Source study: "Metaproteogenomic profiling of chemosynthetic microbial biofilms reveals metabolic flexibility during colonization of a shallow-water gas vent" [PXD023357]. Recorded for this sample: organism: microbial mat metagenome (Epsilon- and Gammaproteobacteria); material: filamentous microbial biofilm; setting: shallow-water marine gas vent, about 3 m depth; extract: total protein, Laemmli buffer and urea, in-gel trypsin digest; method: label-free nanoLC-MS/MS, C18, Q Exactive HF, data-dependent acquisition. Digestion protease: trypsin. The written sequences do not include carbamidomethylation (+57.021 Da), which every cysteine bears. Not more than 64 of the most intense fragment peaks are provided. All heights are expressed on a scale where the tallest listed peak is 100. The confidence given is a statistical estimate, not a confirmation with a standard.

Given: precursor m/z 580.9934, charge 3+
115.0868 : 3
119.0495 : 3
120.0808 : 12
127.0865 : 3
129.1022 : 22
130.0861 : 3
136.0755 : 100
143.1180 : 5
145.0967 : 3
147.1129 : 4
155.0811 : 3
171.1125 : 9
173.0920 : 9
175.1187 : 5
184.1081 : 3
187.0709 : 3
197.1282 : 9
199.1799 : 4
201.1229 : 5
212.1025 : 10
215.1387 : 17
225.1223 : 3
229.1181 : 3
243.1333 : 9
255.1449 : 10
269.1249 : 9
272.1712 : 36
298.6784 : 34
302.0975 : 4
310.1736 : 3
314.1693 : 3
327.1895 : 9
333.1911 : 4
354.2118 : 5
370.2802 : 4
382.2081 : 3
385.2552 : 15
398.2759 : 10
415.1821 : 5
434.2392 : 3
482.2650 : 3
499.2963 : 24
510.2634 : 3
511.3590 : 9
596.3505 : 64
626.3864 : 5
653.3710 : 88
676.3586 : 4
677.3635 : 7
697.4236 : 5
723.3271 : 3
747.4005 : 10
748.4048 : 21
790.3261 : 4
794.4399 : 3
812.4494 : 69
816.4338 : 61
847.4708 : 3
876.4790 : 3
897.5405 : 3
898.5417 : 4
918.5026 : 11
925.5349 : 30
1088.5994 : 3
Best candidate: KVGILDADIYGPNIPR
How sure: 55%
Not ruled out: KVGLLDADIYGPNIPR (45%)
Peaks accounted for under the best match:
175.1187 y1
272.1712 y2
385.2552 y3
499.2963 y4
596.3505 y5
298.6784 y5++
653.3710 y6
327.1895 y6++
816.4338 y7
398.2759 b4
511.3590 b5
626.3864 b6
697.4236 b7
812.4494 b8
925.5349 b9
1088.5994 b10
255.1449 y2-NH3
748.4048 y14-H2O++
794.4399 b8-H2O
370.2802 a4
897.5405 a9
127.0865 internal GP-CO
143.1180 internal GI-CO
155.0811 internal GP
171.1125 internal GI
184.1081 internal PN-CO
187.0709 internal DA
201.1229 internal LD-CO
212.1025 internal PN
229.1181 internal LD
269.1249 internal GPN
302.0975 internal DAD
382.2081 internal GPNI
415.1821 internal LDAD
136.0755 Y immonium